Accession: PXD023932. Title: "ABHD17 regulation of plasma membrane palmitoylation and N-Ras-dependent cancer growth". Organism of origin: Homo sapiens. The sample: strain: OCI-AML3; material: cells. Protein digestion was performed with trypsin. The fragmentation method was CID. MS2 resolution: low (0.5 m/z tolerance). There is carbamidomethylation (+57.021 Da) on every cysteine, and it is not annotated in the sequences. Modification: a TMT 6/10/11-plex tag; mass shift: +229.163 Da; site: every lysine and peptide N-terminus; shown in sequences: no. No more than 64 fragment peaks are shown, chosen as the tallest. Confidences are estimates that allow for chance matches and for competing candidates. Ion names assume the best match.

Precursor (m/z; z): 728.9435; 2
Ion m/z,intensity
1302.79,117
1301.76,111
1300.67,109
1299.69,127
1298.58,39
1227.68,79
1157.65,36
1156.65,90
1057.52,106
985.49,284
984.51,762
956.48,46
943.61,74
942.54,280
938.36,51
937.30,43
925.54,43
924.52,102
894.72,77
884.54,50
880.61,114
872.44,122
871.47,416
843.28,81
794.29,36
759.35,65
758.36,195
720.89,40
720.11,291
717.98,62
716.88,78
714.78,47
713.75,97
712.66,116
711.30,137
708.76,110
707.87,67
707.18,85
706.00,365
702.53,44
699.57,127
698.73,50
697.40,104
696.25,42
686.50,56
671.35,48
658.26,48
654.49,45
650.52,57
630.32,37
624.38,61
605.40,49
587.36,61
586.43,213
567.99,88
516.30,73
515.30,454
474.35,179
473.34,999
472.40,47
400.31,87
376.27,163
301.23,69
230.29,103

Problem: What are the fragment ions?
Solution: 376.27 y1+; 473.34 y2+; 586.43 y3+; 699.57 y4+; 942.54 y6+; 1057.52 y7+; 1156.65 y8+; 301.23 b1+; 400.31 b2+; 515.30 b3+; 630.32 b4+; 758.36 b5+; 871.47 b6+; 984.51 b7+; 924.52 y6-H2O+; 956.48 a7+; 720.11 p-H2O++; 474.35 y2+ isotope; 516.30 b3+ isotope; 587.36 y3+ isotope; 759.35 b5+ isotope; 872.44 b6+ isotope; 943.61 y6+ isotope; 985.49 b7+ isotope; 1157.65 y8+ isotope

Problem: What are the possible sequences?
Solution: AVDS[Formyl]QILPK [strong]

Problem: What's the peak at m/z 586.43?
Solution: m/z 586.43 represents y3+, namely the last 3 residues (LPK), charge 1+.

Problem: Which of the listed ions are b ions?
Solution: b1, b2, b3, b4, b5, b6 and b7.

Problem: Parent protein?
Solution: Large ribosomal subunit protein eL6 (RPL6, Q02878), residues 252 to 260.